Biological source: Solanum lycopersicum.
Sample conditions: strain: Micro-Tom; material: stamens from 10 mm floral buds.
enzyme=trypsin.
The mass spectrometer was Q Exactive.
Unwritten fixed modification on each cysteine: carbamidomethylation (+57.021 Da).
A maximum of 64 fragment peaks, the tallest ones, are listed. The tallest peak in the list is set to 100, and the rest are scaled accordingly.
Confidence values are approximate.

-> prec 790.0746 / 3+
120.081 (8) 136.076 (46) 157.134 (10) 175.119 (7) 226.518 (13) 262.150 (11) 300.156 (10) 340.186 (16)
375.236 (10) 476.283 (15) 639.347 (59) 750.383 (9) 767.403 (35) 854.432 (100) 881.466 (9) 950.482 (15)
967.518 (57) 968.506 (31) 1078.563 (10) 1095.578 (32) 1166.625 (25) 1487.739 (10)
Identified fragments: {"y1": 175.119, "y2": 262.150, "y3": 375.236, "y4": 476.283, "y6": 767.403, "y7": 854.432, "y8": 967.518, "y9": 1095.578, "y10": 1166.625, "y13": 1487.739, "b3": 300.156, "b6": 639.347, "b8": 881.466, "b9": 968.506, "y6-NH3": 750.383, "y9-NH3": 1078.563, "b9-H2O": 950.482, "a2": 157.134, "internal-PLE": 340.186, "Y immonium": 136.076}
Proposed peptide: IADPLELESYAAQLSQYTLSR (0.99)
Modified residues: none
Theoretical neutral mass: 2367.1958 Da
Backbone bonds with an ion: 13 of 20
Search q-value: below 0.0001
Protein's organism: Solanum lycopersicum
Precursor neutral mass: 2367.202 Da
Order taken from the database: I1-D3, P4-E6, L7-E8, Y10-A11, Q16-Y17